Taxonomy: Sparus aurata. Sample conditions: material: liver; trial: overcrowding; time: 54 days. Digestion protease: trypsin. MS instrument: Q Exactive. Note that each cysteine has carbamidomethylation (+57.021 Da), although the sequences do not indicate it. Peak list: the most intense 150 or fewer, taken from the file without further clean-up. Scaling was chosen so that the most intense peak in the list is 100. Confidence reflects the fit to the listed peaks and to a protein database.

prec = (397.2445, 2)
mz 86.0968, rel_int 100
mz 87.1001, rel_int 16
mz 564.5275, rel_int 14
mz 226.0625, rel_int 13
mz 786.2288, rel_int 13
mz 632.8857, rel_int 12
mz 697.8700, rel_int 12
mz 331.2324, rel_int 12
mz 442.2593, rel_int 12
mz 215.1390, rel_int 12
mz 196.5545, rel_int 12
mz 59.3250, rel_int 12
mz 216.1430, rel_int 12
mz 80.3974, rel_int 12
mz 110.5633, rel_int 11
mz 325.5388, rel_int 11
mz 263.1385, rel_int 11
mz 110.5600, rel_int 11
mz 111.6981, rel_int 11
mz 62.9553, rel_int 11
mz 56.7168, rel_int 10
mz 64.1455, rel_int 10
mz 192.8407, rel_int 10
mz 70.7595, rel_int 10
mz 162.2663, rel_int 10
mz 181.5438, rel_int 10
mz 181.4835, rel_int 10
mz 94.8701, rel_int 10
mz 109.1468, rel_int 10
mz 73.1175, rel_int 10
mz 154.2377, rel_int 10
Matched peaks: 331.23 (y3+); 263.14 (b2+); 86.10 (imm(L/I)); 87.10 (imm(L/I) isotope)
Proposed sequence: VYSLALK
Match probability: 70%
Other possibilities: none of these (30%)
Precursor neutral mass: 792.474 Da